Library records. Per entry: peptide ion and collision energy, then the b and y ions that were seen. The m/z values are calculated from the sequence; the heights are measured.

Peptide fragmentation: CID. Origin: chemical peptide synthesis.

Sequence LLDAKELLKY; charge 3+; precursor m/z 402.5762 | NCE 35
182.081  2 "y1";
212.134  1 "y3^2";
227.175  9 "b2";
268.676  1 "y4^2";
271.171  1 "b5^2";
310.176  1 "y2";
333.197  1 "y5^2";
335.692  1 "b6^2";
342.202  3 "b3";
392.234  1 "b7^2";
397.245  1 "y6^2";
413.239  1 "b4";
423.260  1 "y3";
432.763  10 "y7^2";
448.776  1 "b8^2";
490.277  100 "y8^2";
512.824  1 "b9^2";
536.344  1 "y4";
541.334  1 "b5";
546.819  31 "y9^2";
665.387  1 "y5";
670.377  2 "b6";
783.461  1 "b7";
793.482  1 "y6";
864.519  1 "y7";
896.545  1 "b8";
979.546  1 "y8"

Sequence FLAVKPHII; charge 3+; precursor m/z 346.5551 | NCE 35
132.102  5 "y1";
240.152  2 "y4^2";
245.186  4 "y2";
261.160  20 "b2";
280.184  3 "b5^2";
304.200  7 "y5^2";
328.710  8 "b6^2";
332.197  15 "b3";
353.734  1 "y6^2";
382.245  1 "y3";
389.253  100 "y7^2";
397.240  2 "b7^2";
431.265  1 "b4";
445.795  21 "y8^2";
453.782  7 "b8^2";
479.298  8 "y4";
559.360  1 "b5";
607.393  3 "y5";
656.413  1 "b6";
706.461  1 "y6";
793.472  1 "b7"

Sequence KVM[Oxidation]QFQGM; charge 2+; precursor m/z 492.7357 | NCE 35
150.058  7 "y1";
207.080  39 "y2";
228.171  4 "b2";
252.136  1 "b4^2";
325.670  1 "b5^2";
335.138  11 "y3";
375.206  31 "b3";
389.699  7 "b6^2";
418.210  10 "b7^2";
482.207  15 "y4";
503.265  16 "b4";
610.265  25 "y5";
650.333  27 "b5";
757.301  7 "y6";
778.392  100 "b6";
835.413  25 "b7";
856.369  1 "y7"

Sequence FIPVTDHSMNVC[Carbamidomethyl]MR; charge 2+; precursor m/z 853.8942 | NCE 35
261.160  1 "b2";
306.159  1 "y2";
358.213  1 "b3";
449.191  1 "y7^2";
449.227  1 "b8^2";
457.281  1 "b4";
466.190  2 "y3";
517.720  1 "y8^2";
558.329  1 "b5";
565.258  1 "y4";
575.234  1 "y9^2";
621.303  1 "b11^2";
625.757  5 "y10^2";
673.356  1 "b6";
675.292  1 "y11^2";
679.301  2 "y5";
723.818  100 "y12^2";
766.838  1 "b13^2";
780.360  2 "y13^2";
810.342  4 "y6";
810.414  4 "b7";
897.374  7 "y7";
897.446  7 "b8";
1028.487  1 "b9";
1034.433  9 "y8";
1142.530  1 "b10";
1149.460  4 "y9";
1241.598  2 "b11";
1250.507  6 "y10";
1349.576  1 "y11";
1401.629  1 "b12";
1446.629  7 "y12";
1532.669  1 "b13"

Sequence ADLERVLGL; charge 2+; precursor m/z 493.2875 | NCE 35
187.071  4 "b2";
189.123  42 "y2";
279.192  1 "y5^2";
293.153  1 "b5^2";
300.155  4 "b3";
302.207  14 "y3";
342.687  2 "b6^2";
399.229  8 "b7^2";
427.740  20 "b8^2";
429.198  5 "b4";
457.769  2 "y8^2";
557.377  15 "y5";
585.299  8 "b5";
684.367  30 "b6";
686.420  20 "y6";
797.452  100 "b7";
799.504  16 "y7";
854.473  19 "b8";
914.531  1 "y8"

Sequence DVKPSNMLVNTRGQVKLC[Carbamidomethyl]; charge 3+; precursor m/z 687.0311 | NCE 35
215.103  1 "b2";
260.152  1 "y4^2";
264.145  1 "b5^2";
292.133  2 "y2";
321.166  1 "b6^2";
324.181  1 "y5^2";
343.198  1 "b3";
420.228  1 "y3";
440.250  1 "b4";
443.229  1 "b8^2";
481.266  1 "y8^2";
519.296  1 "y4";
527.282  1 "b5";
538.287  1 "y9^2";
587.822  1 "y10^2";
600.308  1 "b11^2";
641.325  1 "b6";
644.364  2 "y11^2";
647.354  1 "y5";
678.359  3 "b12^2";
704.376  1 "y6";
770.899  3 "b14^2";
772.366  1 "b7";
810.421  3 "y14^2";
820.433  2 "b15^2";
858.948  100 "y15^2";
884.480  6 "b16^2";
885.450  1 "b8";
922.995  5 "y16^2";
941.022  2 "b17^2";
961.525  1 "y8";
972.530  1 "y17^2";
984.518  1 "b9";
1075.568  1 "y9";
1098.561  1 "b10";
1174.636  1 "y10";
1199.609  1 "b11";
1287.720  1 "y11";
1355.710  1 "b12";
1418.761  1 "y12";
1639.858  1 "b15"